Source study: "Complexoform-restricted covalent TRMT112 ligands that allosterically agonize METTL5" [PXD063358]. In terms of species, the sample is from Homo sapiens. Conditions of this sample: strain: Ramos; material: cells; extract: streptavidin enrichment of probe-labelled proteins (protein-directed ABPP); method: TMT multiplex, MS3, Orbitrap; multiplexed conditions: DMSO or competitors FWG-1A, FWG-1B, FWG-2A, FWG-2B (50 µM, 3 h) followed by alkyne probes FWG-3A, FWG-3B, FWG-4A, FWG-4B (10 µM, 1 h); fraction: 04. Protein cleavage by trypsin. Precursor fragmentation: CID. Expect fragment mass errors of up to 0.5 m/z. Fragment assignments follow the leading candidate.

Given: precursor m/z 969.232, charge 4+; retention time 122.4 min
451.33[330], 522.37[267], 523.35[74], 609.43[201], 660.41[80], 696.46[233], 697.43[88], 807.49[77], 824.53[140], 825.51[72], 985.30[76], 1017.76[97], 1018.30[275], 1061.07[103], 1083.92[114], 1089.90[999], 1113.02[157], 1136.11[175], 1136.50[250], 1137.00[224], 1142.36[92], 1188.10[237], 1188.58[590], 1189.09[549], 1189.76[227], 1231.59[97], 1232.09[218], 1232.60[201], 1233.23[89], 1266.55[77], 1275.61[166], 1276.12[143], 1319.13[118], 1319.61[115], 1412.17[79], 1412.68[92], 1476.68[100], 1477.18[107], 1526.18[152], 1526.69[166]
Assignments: 451.33 y1, 522.37 y2, 609.43 y3, 696.46 y4, 824.53 y5, 1188.58 b17²⁺, 1232.09 b18²⁺, 1275.61 b19²⁺, 1319.13 b20²⁺, 1412.17 b22²⁺, 1526.18 b24²⁺, 807.49 y5-NH3, 1266.55 b19-H2O²⁺, 523.35 y2 iso1, 697.43 y4 iso1, 825.51 y5 iso1
Call: [TMTpro]-DIEN[Deamidated]QYETQITQIEHEVSSSGQEVQSSAK[TMTpro], very weak, 30%; or [TMTpro]-DIENQYETQ[Deamidated]ITQIEHEVSSSGQEVQSSAK[TMTpro], very weak, 15%; or [TMTpro]-DIENQYETQITQ[Deamidated]IEHEVSSSGQEVQSSAK[TMTpro], very weak, 15%; or [TMTpro]-DIENQ[Deamidated]YETQITQIEHEVSSSGQEVQSSAK[TMTpro], very weak, 15%
The doubt is over which residue is modified.